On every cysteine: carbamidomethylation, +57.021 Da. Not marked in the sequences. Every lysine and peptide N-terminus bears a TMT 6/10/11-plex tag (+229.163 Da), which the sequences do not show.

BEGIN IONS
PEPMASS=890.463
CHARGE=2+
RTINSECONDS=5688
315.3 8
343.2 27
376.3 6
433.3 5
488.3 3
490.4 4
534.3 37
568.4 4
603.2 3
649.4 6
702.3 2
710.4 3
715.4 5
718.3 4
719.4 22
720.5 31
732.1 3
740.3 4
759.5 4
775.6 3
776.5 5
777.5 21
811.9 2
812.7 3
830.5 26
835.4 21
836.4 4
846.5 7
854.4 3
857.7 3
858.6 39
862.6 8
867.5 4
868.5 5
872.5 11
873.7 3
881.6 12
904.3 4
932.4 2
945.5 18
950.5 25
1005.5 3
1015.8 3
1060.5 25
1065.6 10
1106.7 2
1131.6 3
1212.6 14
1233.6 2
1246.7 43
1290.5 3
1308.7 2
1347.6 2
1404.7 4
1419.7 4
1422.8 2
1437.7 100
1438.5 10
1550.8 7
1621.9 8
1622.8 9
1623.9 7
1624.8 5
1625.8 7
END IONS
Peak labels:
1437.7 → y11
1246.7 → b9
534.3 → y3
720.5 → y5
343.2 → b1
830.5 → b5
950.5 → y7
1060.5 → b7
719.4 → y11++
835.4 → y6
945.5 → b6
1212.6 → y9
881.6 → precursor-H2O++
1438.5 → y11 M+1
1065.6 → y8
315.3 → a1
376.3 → y1
649.4 → y4
715.4 → b4
433.3 → y2
1404.7 → b11
1419.7 → y11-H2O
836.4 → y6 M+1
568.4 → b3
1131.6 → b8
1347.6 → b10
932.4 → y7-H2O
Best candidate: LPQFDDDADTGK
P(correct): 99%
Modified residues: only the fixed ones
Formula: C72[13C]8H124N16[15N]2O27
Monoisotopic mass: 1778.9092 Da
Explained intensity: 69%
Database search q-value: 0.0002
Organism: Homo sapiens
Observed mass: 1778.911 Da

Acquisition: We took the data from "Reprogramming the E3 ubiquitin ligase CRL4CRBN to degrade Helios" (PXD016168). Origin (species): Homo sapiens. The sample: run type: fraction series; strain: Jurkat; material: cells; health: T-cell acute lymphoblastic leukemia cell line; time: 4 hours; tmt channels: vehicle (DMSO) x3, ALV1 1 µM, ALV2 1 µM; fraction: 7. Cleaved with trypsin. Setup: Orbitrap Fusion Lumos, CID. MS2 resolution: low (0.5 m/z tolerance).